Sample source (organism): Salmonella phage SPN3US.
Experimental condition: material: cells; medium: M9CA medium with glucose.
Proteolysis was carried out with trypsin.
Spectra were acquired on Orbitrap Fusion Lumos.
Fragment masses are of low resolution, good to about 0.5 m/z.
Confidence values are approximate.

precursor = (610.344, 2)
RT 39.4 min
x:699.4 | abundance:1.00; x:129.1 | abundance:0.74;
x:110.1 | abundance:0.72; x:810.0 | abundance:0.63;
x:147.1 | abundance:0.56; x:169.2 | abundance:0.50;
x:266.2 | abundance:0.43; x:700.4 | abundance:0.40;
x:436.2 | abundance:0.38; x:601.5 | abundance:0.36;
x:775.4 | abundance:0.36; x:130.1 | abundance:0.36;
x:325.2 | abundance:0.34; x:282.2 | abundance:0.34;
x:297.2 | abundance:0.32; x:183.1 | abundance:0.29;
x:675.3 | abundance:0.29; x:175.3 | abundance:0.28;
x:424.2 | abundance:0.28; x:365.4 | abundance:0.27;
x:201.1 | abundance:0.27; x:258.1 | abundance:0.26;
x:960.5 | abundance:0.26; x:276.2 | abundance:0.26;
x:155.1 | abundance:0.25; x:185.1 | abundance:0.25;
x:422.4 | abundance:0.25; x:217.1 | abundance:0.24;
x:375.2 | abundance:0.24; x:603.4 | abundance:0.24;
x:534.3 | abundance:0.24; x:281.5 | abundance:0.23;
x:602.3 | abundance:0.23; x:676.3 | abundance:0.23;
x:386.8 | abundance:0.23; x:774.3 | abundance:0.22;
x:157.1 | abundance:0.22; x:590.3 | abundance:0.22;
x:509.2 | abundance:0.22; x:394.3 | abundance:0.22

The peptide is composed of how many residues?
A total of 11 residues.

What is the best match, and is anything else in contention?
RVYDAAVQGLK [98%]

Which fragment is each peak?
129.1: a(1) | 147.1: y(1) | 601.5: parent-H2O(2+) | 775.4: b(7) | 960.5: b(9) | 534.3: b(4)

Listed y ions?
y1.

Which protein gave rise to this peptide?
Uncharacterized protein (SPN3US_0128, G5DEM1), residues 76 to 86.

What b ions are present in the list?
b4, b7 and b9.

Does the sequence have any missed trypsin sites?
n = 1; after R1.